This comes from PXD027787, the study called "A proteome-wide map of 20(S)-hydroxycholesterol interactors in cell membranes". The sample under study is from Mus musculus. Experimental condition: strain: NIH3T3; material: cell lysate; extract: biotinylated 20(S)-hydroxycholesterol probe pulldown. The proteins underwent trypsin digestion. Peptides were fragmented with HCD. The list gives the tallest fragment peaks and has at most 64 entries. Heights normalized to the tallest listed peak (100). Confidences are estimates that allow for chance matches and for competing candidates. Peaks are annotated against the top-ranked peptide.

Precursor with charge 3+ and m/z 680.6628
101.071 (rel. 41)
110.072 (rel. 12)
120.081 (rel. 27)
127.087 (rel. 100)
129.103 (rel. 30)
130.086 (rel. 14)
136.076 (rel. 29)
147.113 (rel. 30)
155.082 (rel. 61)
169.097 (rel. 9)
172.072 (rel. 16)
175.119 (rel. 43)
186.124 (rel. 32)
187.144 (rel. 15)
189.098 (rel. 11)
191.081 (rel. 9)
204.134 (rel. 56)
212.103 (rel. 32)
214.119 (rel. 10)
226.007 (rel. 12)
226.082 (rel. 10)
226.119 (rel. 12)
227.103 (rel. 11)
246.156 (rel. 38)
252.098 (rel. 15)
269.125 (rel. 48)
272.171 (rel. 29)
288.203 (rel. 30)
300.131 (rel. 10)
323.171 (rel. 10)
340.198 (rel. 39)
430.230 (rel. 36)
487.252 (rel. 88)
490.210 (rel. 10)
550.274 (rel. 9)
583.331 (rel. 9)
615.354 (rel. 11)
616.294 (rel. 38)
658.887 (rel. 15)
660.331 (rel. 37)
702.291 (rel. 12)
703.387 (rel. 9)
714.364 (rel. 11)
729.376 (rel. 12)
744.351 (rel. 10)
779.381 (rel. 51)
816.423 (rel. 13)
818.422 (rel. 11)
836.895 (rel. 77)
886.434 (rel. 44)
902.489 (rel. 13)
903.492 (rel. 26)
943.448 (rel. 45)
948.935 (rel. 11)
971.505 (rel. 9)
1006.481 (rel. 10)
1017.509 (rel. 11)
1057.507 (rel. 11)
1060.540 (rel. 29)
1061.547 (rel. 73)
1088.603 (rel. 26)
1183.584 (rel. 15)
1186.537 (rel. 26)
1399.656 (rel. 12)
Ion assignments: 127.087 = a2, 129.103 = y1-H2O, 130.086 = y1-NH3, 147.113 = y1, 155.082 = b2, 186.124 = y2-H2O, 204.134 = y2, 212.103 = PN internal, 214.119 = NV internal, 227.103 = PE internal, 252.098 = b3-NH3, 269.125 = b3, 430.230 = y4, 487.252 = y5, 490.210 = DMSR internal, 616.294 = y6, 729.376 = y7, 779.381 = y14^2, 836.895 = y15^2, 886.434 = y16^2, 943.448 = y17^2, 971.505 = y9, 1183.584 = y11
Potential peptides:
1. GPNVDMSRPDIEIEGPEGK (99%)
Modifications: none; Theoretical neutral mass: 2038.9630 Da; Share of listed intensity explained: 52%; Cleavages seen: 12 of 18; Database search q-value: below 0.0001; Source protein: AHNAK nucleoprotein (Ahnak, E9Q616); Position in protein: 2401-2419; Taxon: Mus musculus